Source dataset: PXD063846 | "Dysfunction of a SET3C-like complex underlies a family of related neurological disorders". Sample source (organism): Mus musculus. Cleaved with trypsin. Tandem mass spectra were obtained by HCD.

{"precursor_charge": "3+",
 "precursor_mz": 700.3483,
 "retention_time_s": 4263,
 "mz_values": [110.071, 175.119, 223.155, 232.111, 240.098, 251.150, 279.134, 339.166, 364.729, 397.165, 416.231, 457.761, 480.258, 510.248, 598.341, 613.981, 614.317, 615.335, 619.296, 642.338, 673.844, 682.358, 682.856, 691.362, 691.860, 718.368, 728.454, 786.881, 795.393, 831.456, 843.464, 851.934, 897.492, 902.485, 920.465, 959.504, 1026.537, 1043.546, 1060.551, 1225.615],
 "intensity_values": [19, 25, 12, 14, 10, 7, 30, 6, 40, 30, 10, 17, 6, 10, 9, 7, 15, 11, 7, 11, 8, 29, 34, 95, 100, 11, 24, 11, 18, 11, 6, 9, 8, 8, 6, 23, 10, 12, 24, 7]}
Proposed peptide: C[+57.0215]VHIWNTQTGALVH[+57.0215]SYR
Match probability: 70%
Precursor neutral mass: 2098.023 Da
Peak assignments: {"397.165": "b3", "175.119": "y1", "1060.551": "y9", "959.504": "y8", "110.071": "imm(H)", "795.393": "y13(2+)", "614.317": "y15(3+) M+1", "232.111": "a2", "1043.546": "y9-NH3", "786.881": "y13-NH3(2+)", "718.368": "y5", "831.456": "y6", "510.248": "b4", "416.231": "y6(2+)", "851.934": "y14(2+)", "902.485": "y7", "619.296": "y4", "613.981": "y15(3+)", "480.258": "y8(2+)", "920.465": "y15(2+)"}